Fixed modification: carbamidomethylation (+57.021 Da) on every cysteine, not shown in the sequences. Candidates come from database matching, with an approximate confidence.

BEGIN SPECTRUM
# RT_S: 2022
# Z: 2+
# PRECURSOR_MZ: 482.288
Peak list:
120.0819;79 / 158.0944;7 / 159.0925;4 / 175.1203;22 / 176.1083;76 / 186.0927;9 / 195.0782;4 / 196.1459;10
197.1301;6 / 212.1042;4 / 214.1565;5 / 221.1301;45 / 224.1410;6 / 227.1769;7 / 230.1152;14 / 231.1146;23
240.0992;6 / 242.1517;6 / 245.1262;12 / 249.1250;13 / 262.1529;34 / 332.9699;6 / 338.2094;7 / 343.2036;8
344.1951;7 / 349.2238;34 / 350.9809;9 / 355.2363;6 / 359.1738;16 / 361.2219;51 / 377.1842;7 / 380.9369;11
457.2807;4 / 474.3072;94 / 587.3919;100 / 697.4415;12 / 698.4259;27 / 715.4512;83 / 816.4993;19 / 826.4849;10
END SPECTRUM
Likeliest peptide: FTQLLVSR (prob. 0.99)
Modifications: none
Molecular formula: C44H74N12O12
Backbone bonds with an ion: 7 of 7
Source protein: Peflin (PEF1, Q9UBV8)
Location: 221-228
Taxon: Homo sapiens
Assignments: y_5 587.3919, y_4 474.3072, y_6 715.4512, immonium F 120.0819, y_3 361.2219, a_2 221.1301, y_6-18^2 349.2238, y_2 262.1529, y_6-17 698.4259, b_2-18 231.1146, y_1 175.1203, y_7 816.4993, b_3-18 359.1738, int. TQ 230.1152, b_2 249.1250, y_2-17 245.1262, y_6-18 697.4415, y_3-17 344.1951, y_1-17 158.0944, b_3 377.1842, int. LL 227.1769, int. QLL 355.2363, int. QL 242.1517, int. QL-28 214.1565, int. TQ-18 212.1042, y_4-17 457.2807

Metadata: The sample material stems from Homo sapiens. Fragmentation by HCD.